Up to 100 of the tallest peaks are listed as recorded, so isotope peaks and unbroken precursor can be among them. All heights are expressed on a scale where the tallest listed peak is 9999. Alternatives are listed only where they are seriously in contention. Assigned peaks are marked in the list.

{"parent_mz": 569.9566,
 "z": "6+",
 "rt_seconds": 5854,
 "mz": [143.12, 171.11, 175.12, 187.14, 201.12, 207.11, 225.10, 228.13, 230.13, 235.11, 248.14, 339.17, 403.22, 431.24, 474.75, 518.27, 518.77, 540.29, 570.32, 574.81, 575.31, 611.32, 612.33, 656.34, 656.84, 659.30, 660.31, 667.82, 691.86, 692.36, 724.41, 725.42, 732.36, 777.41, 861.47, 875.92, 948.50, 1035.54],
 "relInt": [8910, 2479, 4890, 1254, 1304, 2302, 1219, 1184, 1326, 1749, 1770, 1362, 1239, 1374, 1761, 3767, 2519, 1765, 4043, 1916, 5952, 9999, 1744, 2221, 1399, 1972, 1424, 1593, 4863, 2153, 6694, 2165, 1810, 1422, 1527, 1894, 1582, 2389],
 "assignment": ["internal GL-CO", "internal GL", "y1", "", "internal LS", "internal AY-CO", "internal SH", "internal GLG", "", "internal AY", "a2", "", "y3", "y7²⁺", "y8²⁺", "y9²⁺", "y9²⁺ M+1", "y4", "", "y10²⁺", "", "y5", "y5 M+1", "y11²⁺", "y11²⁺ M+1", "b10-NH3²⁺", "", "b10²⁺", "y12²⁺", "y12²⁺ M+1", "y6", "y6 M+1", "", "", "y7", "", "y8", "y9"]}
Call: QFFKNWRDPDQTEGLGLAYLSSHIAHVER (prob. 90%)
Modified residues: none
Elemental formula: C154H228N44O45
Precursor mass error: +1.6 ppm
Intensity explained: 80%
Cleavages seen: 12 of 28
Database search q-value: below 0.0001
Organism: Equus caballus

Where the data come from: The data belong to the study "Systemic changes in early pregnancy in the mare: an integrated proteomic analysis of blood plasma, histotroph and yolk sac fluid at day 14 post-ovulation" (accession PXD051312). The sample analysed here came from Equus caballus. Cleaved with trypsin. The peptide ions were fragmented by HCD.